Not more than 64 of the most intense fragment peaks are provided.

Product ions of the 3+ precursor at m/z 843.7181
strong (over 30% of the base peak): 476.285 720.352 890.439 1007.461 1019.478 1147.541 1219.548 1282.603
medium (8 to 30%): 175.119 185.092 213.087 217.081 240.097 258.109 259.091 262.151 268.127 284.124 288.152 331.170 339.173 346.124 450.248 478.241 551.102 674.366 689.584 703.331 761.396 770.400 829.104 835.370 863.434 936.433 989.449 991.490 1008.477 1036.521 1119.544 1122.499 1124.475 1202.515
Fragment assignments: -
Proposed sequence: unassigned
Neutral mass: 2528.132 Da

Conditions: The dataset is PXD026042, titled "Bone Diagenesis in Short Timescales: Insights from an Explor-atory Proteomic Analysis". Species of origin: Rattus rattus. The sample: material: limb bone; extract: acid-insoluble guanidine hydrochloride extract. The peptides result from digestion with trypsin. For these measurements the instrument was Q Exactive HF.